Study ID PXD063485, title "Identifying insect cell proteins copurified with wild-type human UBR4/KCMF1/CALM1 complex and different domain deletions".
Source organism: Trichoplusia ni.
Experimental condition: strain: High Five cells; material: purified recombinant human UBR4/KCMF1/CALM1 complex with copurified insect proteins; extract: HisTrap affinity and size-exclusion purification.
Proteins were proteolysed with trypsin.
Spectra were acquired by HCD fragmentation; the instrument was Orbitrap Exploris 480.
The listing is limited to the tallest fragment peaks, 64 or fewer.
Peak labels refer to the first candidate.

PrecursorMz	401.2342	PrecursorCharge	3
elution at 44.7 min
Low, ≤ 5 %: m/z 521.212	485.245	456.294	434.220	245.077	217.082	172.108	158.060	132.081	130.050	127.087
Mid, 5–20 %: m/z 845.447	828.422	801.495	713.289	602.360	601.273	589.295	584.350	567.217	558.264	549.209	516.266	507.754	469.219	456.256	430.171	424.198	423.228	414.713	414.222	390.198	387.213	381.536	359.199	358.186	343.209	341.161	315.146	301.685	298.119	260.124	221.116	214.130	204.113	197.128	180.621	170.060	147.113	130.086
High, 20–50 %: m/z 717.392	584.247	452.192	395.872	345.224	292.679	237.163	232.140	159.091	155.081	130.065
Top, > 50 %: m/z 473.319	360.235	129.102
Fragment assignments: y1-H2O 129.102, y4 473.319, y4++ 237.163, y1 147.113, a2 260.124, y7 801.495, y1-NH3 130.086, y4-NH3 456.294
Best match: [+57.0215]-TELTNLRVAK
Probability: 35%
Alternatives: something else 65%